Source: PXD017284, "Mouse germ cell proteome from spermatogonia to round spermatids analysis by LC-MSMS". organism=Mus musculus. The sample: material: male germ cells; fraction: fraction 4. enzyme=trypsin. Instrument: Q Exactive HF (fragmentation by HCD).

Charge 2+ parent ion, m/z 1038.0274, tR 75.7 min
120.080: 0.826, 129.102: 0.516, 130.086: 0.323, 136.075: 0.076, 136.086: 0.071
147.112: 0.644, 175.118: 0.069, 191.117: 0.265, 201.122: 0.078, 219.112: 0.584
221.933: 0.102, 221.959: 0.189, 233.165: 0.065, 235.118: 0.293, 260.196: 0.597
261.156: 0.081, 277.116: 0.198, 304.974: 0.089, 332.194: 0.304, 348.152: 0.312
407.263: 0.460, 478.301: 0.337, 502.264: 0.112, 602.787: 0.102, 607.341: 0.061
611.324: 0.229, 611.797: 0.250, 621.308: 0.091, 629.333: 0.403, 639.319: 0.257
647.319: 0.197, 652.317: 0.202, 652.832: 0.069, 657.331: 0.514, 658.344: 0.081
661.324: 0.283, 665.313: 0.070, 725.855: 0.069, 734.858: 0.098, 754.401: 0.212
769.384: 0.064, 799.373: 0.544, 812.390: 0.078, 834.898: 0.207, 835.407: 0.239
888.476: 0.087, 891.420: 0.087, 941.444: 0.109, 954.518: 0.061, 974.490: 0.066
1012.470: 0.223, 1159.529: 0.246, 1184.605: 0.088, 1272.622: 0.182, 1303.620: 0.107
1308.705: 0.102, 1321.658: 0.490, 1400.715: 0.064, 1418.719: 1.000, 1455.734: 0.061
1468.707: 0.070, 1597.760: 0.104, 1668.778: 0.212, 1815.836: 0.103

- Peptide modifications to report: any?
  No, none.

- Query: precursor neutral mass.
  The expression (m/z − 1.00728) × 2 evaluates to 2074.040 Da.

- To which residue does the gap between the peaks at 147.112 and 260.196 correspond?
  That is a gap of 113.084, so it matches leucine or isoleucine (L/I) (residue mass 113.084).

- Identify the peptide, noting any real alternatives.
  AFLSTHPHTETVFEAFLK
Probability: 0.99

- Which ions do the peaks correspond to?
  immonium F at 120.080; y1-H2O at 129.102; y1-NH3 at 130.086; y1 at 147.112; a2 at 191.117; int(LS) at 201.122; b2 at 219.112; int(FL-CO) at 233.165; int(HP) at 235.118; y2 at 260.196; int(FL) at 261.156; int(FE) at 277.116; b3 at 332.194; int(FEA) at 348.152; y3 at 407.263; y4 at 478.301; b5-H2O at 502.264; b11-H2O^2 at 602.787; y5 at 607.341; b11^2 at 611.797; a6 at 629.333; b6-H2O at 639.319; b12-H2O^2 at 652.317; y11-NH3^2 at 652.832; b6 at 657.331; b12^2 at 661.324; b13-H2O^2 at 725.855; b13^2 at 734.858; y6 at 754.401; y13-H2O^2 at 769.384; b14^2 at 799.373; b15^2 at 834.898; b15^2+i at 835.407; y8 at 954.518; b9-H2O at 974.490; y10 at 1184.605; b12-H2O at 1303.620; b12 at 1321.658; y12-H2O at 1400.715; y12 at 1418.719; b13 at 1468.707; b14 at 1597.760; b15 at 1668.778; b16 at 1815.836

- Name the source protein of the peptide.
  non-specific serine/threonine protein kinase (Trp53rka, Q5U452), residues 197 to 214.

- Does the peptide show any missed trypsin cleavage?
  None present.

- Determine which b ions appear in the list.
  b2, b3, b6, b11, b12, b13, b14, b15 and b16.